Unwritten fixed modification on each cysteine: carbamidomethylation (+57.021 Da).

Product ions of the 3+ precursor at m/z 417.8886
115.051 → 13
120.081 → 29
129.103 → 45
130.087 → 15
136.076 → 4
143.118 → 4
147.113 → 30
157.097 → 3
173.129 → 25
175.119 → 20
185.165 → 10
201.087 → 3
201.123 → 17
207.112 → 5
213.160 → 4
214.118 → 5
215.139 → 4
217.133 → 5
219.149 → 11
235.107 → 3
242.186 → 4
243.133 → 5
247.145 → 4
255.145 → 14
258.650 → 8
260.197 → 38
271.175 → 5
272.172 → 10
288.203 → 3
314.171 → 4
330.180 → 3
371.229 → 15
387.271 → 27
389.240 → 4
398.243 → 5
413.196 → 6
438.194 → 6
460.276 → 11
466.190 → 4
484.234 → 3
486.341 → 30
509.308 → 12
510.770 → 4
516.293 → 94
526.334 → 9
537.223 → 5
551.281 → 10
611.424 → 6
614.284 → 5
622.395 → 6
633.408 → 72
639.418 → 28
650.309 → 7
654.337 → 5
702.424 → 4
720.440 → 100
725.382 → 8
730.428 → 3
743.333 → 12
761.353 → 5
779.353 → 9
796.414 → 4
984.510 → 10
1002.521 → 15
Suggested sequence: GGVLEAAGIAEIK and an aluminium ion in place of three protons (+23.958 Da), position not fixed by the fragments
Match probability: 40%
Measured neutral mass: 1250.644 Da
Peak identities:
115.051 → 13 b2
120.081 → 29 ?
129.103 → 45 y1-H2O
130.087 → 15 y1-NH3
136.076 → 4 ?
143.118 → 4 ?
147.113 → 30 y1
157.097 → 3 ?
173.129 → 25 ?
175.119 → 20 ?
185.165 → 10 ?
201.087 → 3 ?
201.123 → 17 ?
207.112 → 5 ?
213.160 → 4 ?
214.118 → 5 b3
215.139 → 4 ?
217.133 → 5 ?
219.149 → 11 ?
235.107 → 3 ?
242.186 → 4 y2-H2O
243.133 → 5 ?
247.145 → 4 ?
255.145 → 14 ?
258.650 → 8 ?
260.197 → 38 y2
271.175 → 5 ?
272.172 → 10 ?
288.203 → 3 ?
314.171 → 4 ?
330.180 → 3 ?
371.229 → 15 ?
387.271 → 27 ?
389.240 → 4 ?
398.243 → 5 ?
413.196 → 6 y3
438.194 → 6 ?
460.276 → 11 ?
466.190 → 4 ?
484.234 → 3 y4
486.341 → 30 ?
509.308 → 12 ?
510.770 → 4 y10-H2O++
516.293 → 94 ?
526.334 → 9 ?
537.223 → 5 ?
551.281 → 10 ?
611.424 → 6 ?
614.284 → 5 ?
622.395 → 6 ?
633.408 → 72 ?
639.418 → 28 ?
650.309 → 7 ?
654.337 → 5 y6
702.424 → 4 ?
720.440 → 100 ?
725.382 → 8 y7
730.428 → 3 ?
743.333 → 12 ?
761.353 → 5 ?
779.353 → 9 ?
796.414 → 4 y8
984.510 → 10 ?
1002.521 → 15 ?

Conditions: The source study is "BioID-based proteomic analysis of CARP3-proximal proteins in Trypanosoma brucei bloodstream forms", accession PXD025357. Sample species: Trypanosoma brucei. The sample: material: cells; time: bloodstream form. enzyme=trypsin. The peptides were measured on Q Exactive. Multiply charged fragments may be listed at their singly charged m/z, since the data were charge-deconvoluted.